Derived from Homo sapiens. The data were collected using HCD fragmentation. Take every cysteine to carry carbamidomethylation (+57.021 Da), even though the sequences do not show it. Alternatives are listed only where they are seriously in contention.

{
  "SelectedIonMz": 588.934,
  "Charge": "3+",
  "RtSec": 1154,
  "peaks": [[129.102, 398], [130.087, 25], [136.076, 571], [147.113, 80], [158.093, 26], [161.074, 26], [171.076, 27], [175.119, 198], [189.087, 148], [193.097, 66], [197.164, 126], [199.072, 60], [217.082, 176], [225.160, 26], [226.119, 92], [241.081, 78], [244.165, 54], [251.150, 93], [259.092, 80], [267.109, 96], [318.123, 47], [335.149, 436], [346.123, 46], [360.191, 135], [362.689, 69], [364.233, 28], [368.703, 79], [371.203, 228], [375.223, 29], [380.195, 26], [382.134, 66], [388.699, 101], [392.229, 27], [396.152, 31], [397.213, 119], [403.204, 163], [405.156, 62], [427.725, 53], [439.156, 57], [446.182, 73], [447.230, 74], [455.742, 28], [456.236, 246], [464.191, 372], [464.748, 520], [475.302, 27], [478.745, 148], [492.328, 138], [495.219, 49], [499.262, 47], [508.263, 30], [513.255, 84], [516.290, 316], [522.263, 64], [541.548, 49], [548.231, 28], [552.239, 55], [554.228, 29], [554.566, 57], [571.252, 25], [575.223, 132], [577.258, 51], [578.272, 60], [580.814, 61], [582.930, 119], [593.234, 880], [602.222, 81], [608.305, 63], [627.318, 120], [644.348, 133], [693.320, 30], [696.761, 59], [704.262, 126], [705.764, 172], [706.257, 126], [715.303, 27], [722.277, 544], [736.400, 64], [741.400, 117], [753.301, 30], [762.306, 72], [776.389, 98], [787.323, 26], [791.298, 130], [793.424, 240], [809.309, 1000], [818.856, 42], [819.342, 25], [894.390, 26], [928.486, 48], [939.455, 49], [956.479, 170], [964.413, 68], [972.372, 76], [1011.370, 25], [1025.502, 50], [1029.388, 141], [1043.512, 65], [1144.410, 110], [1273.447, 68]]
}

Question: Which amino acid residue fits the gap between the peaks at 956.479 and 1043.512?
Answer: The interval measures 87.033 and matches serine (S), residue mass 87.032.

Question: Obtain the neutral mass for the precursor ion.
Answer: It is 1763.780 Da, since (m/z − 1.00728) × 3 gives that value.

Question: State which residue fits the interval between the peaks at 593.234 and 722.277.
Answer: The gap equals 129.043 and corresponds to glutamate (E), which has a residue mass of 129.043.

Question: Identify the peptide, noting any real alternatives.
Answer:
1. KIIHEDGYSEEECR, 99%

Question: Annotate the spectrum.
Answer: 136.076 [imm Y], 158.093 [y1-NH3], 175.119 [y1], 189.087 [int SE-CO], 199.072 [int SE-H2O], 217.082 [int SE], 225.160 [b2-NH3], 241.081 [int EE-H2O], 251.150 [int IH], 259.092 [int EE], 267.109 [int HE], 318.123 [y2-NH3], 335.149 [y2], 346.123 [int SEE], 360.191 [b6-NH3 2+], 364.233 [int IIH], 368.703 [b6 2+], 380.195 [int IHE], 382.134 [int HED], 388.699 [b7-NH3 2+], 396.152 [y6-H2O 2+], 397.213 [b7 2+], 405.156 [y6 2+], 439.156 [int HEDG], 446.182 [y3-H2O], 464.191 [y3], 475.302 [b4-NH3], 478.745 [b8 2+], 492.328 [b4], 495.219 [int IHED], 513.255 [b9-H2O 2+], 522.263 [b9 2+], 575.223 [y4-H2O], 578.272 [b10-NH3 2+], 582.930 [parent-H2O 3+], 593.234 [y4], 696.761 [y11-H2O 2+], 704.262 [y5-H2O], 705.764 [y11 2+], 722.277 [y5], 736.400 [b6], 753.301 [y12-H2O 2+], 762.306 [y12 2+], 776.389 [b7-NH3], 787.323 [b13-NH3 2+], 791.298 [y6-H2O], 793.424 [b7], 809.309 [y6], 818.856 [y13 2+], 928.486 [a8], 939.455 [b8-NH3], 956.479 [b8], 972.372 [y7], 1025.502 [b9-H2O], 1029.388 [y8], 1043.512 [b9], 1144.410 [y9]